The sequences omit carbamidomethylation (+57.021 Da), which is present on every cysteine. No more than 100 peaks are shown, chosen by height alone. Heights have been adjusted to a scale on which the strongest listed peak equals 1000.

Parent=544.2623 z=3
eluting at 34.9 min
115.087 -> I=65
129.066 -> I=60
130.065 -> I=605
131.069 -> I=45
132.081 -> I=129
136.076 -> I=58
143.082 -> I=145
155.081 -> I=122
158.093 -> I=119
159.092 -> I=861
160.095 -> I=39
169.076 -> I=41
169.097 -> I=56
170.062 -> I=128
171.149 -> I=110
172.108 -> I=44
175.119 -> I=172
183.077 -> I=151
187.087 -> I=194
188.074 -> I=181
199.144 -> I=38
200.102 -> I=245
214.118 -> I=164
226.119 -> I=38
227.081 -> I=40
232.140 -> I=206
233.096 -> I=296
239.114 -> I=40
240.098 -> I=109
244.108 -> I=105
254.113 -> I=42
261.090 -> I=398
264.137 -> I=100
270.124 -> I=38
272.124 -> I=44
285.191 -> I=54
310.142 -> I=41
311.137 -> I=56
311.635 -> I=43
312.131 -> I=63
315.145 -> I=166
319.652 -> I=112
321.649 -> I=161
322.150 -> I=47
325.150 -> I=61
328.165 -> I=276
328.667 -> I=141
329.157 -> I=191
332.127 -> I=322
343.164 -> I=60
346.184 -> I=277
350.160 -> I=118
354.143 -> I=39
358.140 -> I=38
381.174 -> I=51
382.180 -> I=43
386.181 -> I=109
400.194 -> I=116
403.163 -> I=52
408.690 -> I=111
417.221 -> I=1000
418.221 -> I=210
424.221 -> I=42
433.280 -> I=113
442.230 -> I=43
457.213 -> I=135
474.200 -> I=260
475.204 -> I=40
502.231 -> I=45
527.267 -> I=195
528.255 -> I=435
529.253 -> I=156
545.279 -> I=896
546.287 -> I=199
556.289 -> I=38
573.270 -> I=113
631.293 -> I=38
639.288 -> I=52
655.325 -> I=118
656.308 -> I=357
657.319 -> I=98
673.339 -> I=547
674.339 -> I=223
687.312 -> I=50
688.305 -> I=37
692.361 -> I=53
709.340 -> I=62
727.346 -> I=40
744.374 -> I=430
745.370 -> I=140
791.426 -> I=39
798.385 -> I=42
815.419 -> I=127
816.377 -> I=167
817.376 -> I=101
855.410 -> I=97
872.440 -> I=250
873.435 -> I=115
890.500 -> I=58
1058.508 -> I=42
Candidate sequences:
#1 MEAAAVWGAAQQANGR	99%
Formula: C68H107N23O22S
Calculated mass: 1629.7682 Da
Mass error: -1.9 ppm
Share of listed intensity explained: 65%
Backbone bonds with an ion: 13 of 15
Protein: Melanopsin (OPN4, Q9UHM6)
Protein positions: 423-438
Observed mass: 1629.765 Da
Peak identities: y1 = 175.119, y2 = 232.140, y3 = 346.184, y4 = 417.221, y6 = 673.339, y7 = 744.374, y8 = 815.419, y9 = 872.440, y10 = 1058.508, b2 = 261.090, b3 = 332.127, b4 = 403.163, b5 = 474.200, b6 = 573.270, b8 = 816.377, y1-NH3 = 158.093, y3-NH3 = 329.157, y4-NH3 = 400.194, y5-NH3 = 528.255, y6-NH3 = 656.308, y7-NH3 = 727.346, y8-NH3 = 798.385, y9-NH3 = 855.410, a2 = 233.096, a6 = 545.279, int. AA-CO = 115.087, int. GA = 129.066, int. AA = 143.082, int. AQ-CO = 172.108, int. AQ = 200.102, int. AAA = 214.118, int. WG = 244.108, int. EAA-H2O = 254.113, int. EAA = 272.124, int. WGA = 315.145, int. EAAA = 343.164, int. WGAA = 386.181, Imm-W = 159.092, Imm-W isotope = 160.095, y4 isotope = 418.221, b5 isotope = 475.204, a6 isotope = 546.287, y6 isotope = 674.339, b8 isotope = 817.376

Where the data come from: The biological material was derived from Homo sapiens. Peptides were fragmented with HCD.